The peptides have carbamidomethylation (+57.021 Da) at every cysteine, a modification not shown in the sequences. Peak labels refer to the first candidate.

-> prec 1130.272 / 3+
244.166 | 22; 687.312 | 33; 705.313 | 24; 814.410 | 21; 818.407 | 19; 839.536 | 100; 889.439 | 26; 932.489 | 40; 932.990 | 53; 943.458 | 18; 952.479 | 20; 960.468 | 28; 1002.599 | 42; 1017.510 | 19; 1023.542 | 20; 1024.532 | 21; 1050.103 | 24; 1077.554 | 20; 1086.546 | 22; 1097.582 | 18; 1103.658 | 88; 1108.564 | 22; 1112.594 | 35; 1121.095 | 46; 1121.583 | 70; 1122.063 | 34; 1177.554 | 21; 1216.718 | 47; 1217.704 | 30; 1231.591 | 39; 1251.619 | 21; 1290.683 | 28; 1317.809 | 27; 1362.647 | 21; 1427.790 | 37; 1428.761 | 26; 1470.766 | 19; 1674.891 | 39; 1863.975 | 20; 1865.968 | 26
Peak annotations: b6-H2O = 687.312, b6 = 705.313, b7 = 818.407, y8 = 839.536, b8 = 889.439, a9 = 932.489, b9-NH3 = 943.458, b9 = 960.468, y9 = 1002.599, b10 = 1017.510, y20++ = 1050.103, y10 = 1103.658, b11 = 1177.554, y11 = 1216.718, y16 = 1674.891
Putative IDs:
  EAYQNVLAAGCIPLTLGGDQTITYPILQAVAK (prob. 90%)
Bond coverage: 12 of 31; Organism: Mus musculus; Order not shown by the fragments: E1-V6, P13-L16, G17-T21, P25-K32

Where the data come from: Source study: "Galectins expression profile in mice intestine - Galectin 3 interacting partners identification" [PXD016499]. The sample under study is from Mus musculus. Proteins were cut into peptides with trypsin. For these spectra the fragmentation method was HCD.